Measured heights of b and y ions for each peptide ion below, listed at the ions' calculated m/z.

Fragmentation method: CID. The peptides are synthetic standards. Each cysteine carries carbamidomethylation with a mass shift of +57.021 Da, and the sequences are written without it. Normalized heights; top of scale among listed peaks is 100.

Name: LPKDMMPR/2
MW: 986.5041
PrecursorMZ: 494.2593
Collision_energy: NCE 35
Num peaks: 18
175.1190 3 y1
211.1441 4 b2
272.1717 8 y2
293.1569 1 b5^2+
325.1435 1 y5^2+
339.2391 6 b3
389.1909 77 y6^2+
403.2122 5 y3
407.2035 3 b7^2+
437.7173 100 y7^2+
454.2660 11 b4
534.2527 21 y4
585.3065 4 b5
649.2796 42 y5
716.3470 7 b6
777.3746 26 y6
813.3997 4 b7
874.4274 6 y7

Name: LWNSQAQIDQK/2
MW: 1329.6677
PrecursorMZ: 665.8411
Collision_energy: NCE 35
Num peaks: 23
275.1714 19 y2
300.1707 31 b2
316.1741 1 y5^2+
390.1983 45 y3
414.2136 12 b3
415.7220 2 y7^2+
459.2380 1 y8^2+
501.2456 7 b4
503.2824 31 y4
516.2595 6 y9^2+
609.2991 14 y10^2+
629.3042 23 b5
631.3409 27 y5
700.3413 11 b6
702.3781 57 y6
828.3999 15 b7
830.4366 17 y7
917.4687 41 y8
941.4839 33 b8
1031.5116 100 y9
1056.5109 35 b9
1184.5695 11 b10
1217.5909 1 y10

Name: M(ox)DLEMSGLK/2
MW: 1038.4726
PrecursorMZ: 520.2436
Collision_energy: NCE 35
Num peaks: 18
147.1128 1 y1
260.1969 10 y2
263.0696 35 b2
268.1490 1 y5^2+
317.2183 13 y3
376.1537 56 b3
389.2124 9 y7^2+
404.2504 35 y4
446.7259 2 y8^2+
505.1963 30 b4
535.2908 46 y5
636.2368 8 b5
664.3334 100 y6
723.2688 3 b6
777.4175 68 y7
780.2903 5 b7
892.4445 20 y8
893.3743 19 b8

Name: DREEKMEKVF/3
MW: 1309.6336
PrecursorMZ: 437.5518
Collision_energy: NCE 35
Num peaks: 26
166.0863 53 y1
197.1284 1 y3^2+
201.0926 4 b3^2+
265.1547 9 y2
272.1353 7 b2
327.1700 21 y5^2+
329.6614 4 b5^2+
391.2175 15 y6^2+
393.2496 16 y3
395.1816 19 b6^2+
401.1779 59 b3
455.7388 23 y7^2+
459.7029 7 b7^2+
520.2601 3 y8^2+
522.2922 36 y4
523.7504 47 b8^2+
530.2205 42 b4
573.2846 100 b9^2+
598.3106 6 y9^2+
653.3327 27 y5
658.3155 29 b5
781.4277 1 y6
789.3560 3 b6
910.4703 1 y7
918.3986 5 b7
1046.4935 1 b8

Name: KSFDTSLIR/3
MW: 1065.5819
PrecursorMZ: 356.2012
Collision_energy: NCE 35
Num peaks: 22
144.6051 2 y2^2+
175.1190 23 y1
182.1050 2 b3^2+
201.1472 33 y3^2+
216.1343 2 b2
239.6185 6 b4^2+
244.6632 24 y4^2+
288.2030 93 y2
290.1423 29 b5^2+
295.1870 12 y5^2+
333.6583 47 b6^2+
363.2027 3 b3
390.2003 30 b7^2+
401.2871 100 y3
426.2347 9 y7^2+
446.7424 11 b8^2+
478.2296 23 b4
488.3191 25 y4
579.2773 12 b5
589.3668 2 y5
666.3093 18 b6
779.3934 1 b7

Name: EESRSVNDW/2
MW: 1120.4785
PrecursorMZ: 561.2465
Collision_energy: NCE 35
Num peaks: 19
205.0972 59 y1
259.0925 7 b2
295.1324 1 b5^2+
320.1241 100 y2
346.1245 2 b3
432.2039 6 y7^2+
434.1670 72 y3
459.2016 14 b8^2+
496.7253 4 y8^2+
502.2256 11 b4
533.2354 16 y4
589.2576 2 b5
620.2675 15 y5
688.3260 29 b6
776.3686 6 y6
802.3690 32 b7
863.4006 24 y7
917.3959 40 b8
992.4432 1 y8

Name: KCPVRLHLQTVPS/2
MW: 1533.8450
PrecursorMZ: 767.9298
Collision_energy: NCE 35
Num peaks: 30
289.1329 1 b2
302.1711 1 y3
377.7233 1 b6^2+
386.1856 1 b3
391.2138 1 y7^2+
403.2187 1 y4
446.2527 1 b7^2+
485.2541 1 b4
502.7947 1 b8^2+
531.2773 1 y5
566.8240 4 b9^2+
575.3406 1 y10^2+
617.3479 4 b10^2+
641.3552 1 b5
644.3614 3 y6
666.8821 100 b11^2+
703.8823 2 y12^2+
715.4084 14 b12^2+
754.4393 1 b6
781.4203 1 y7
891.4982 3 b7
894.5043 1 y8
1004.5822 3 b8
1050.6055 1 y9
1132.6407 1 b9
1149.6738 1 y10
1233.6885 1 b10
1246.7267 3 y11
1332.7568 4 b11
1406.7573 1 y12

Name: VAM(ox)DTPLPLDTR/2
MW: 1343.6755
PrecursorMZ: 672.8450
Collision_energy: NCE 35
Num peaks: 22
276.1666 11 y2
318.1482 3 b3
391.1936 3 y3
433.1751 6 b4
456.7611 1 y8^2+
504.2776 1 y4
514.2745 1 y9^2+
534.2228 48 b5
587.7922 19 y10^2+
601.3304 55 y5
623.3108 5 y11^2+
631.2756 4 b6
714.4145 2 y6
744.3597 28 b7
811.4672 100 y7
841.4124 1 b8
912.5149 11 y8
954.4965 4 b9
1027.5419 15 y9
1069.5234 11 b10
1170.5710 2 b11
1174.5773 2 y10